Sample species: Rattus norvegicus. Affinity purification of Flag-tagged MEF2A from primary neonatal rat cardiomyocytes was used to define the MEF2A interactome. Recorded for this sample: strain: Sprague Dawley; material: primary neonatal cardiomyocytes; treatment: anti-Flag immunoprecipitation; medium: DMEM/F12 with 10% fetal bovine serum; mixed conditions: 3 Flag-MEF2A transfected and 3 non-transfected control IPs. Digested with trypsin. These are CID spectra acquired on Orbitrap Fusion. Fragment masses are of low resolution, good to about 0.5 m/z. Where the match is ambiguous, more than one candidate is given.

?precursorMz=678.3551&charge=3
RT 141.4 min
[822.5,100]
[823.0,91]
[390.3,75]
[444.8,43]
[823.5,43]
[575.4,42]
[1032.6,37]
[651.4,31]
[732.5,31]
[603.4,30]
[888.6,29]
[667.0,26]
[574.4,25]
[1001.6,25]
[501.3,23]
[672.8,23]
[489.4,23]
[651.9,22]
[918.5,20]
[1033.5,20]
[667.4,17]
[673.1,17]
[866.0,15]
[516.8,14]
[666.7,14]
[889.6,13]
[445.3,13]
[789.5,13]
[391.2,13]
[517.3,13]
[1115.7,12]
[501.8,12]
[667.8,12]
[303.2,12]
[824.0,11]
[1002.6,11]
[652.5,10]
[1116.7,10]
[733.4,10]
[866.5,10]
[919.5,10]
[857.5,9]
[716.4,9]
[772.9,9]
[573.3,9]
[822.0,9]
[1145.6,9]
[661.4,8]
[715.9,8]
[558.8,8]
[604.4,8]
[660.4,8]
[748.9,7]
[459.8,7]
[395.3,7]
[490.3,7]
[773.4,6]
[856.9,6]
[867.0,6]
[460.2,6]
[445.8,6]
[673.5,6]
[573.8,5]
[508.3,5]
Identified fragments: y2 +QR at 303.2 | y3 +S at 390.3 | y5 +NV at 603.4 | y6 +E at 732.5 | y7 +W at 918.5 | y7++ at 459.8 | y8 +N at 1032.6 | y8++ at 516.8 | y9 +I at 1145.6 | y9++ at 573.3 | b4 at 789.5 | b4++ at 395.3 | b5 +V at 888.6 | b5++ at 444.8 | b6 +I at 1001.6 | b7 +N at 1115.7 | b8++ +W at 651.4 | b9++ +E at 715.9 | b11++ +NV at 822.5 | b12++ +S at 866.0 | b12-H2O++ at 856.9 | y4 or b2 at 489.4 | y12++ or b10++ at 772.9 | precursor-H2O+++ at 672.8 | y3 isotope at 391.2 | y5 isotope at 604.4 | y6 isotope at 733.4 | b5 isotope at 889.6 | y7 isotope at 919.5 | b6 isotope at 1002.6 | y8 isotope at 1033.5 | b7 isotope at 1116.7
Ranked matches:
  (+304.21)-AIWNVINWENVSQR, probability 99%
Mods: an iTRAQ 8-plex tag on the N-terminus
Molecular formula: C85[13C]7H141N26[15N]O25
Matched intensity: 57%
Backbone bonds with an ion: 8 of 13
Protein: Superoxide dismutase [Mn], mitochondrial (Sod2, P07895)
Position in protein: 203-216